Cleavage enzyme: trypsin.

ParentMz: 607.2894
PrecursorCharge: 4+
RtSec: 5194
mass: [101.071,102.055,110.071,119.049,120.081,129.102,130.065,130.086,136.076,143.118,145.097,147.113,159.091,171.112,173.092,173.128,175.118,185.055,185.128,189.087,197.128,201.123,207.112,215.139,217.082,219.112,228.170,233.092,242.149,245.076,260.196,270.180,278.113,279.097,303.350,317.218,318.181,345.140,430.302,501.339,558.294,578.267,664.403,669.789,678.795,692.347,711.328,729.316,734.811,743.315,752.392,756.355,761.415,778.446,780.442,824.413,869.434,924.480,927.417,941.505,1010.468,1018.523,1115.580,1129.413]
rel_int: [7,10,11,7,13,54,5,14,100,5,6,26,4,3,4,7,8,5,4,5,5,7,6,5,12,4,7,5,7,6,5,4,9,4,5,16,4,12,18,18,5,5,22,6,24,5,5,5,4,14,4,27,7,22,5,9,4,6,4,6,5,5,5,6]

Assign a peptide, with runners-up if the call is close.
VKIEGHC[Carbamidomethyl]DASGSDEYNYALGLK
Match probability: 99%

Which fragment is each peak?
147.11 -> y1, 260.20 -> y2, 317.22 -> y3, 430.30 -> y4, 501.34 -> y5, 664.40 -> y6, 778.45 -> y7, 941.51 -> y8, 228.17 -> b2, 824.41 -> b7, 1010.47 -> b9, 678.80 -> b13^2, 743.32 -> b14^2, 129.10 -> y1-18, 130.09 -> y1-17, 761.42 -> y7-17, 924.48 -> y8-17, 669.79 -> b13-18^2, 143.12 -> internal LG-28, 171.11 -> internal LG, 185.13 -> internal AL, 217.08 -> internal DE-28, 242.15 -> internal ALG, 245.08 -> internal DE, 278.11 -> internal YN, 102.06 -> Imm-E, 110.07 -> Imm-H, 136.08 -> Imm-Y

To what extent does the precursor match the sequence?
The computed m/z is 607.2878; the error is therefore +2.7 ppm.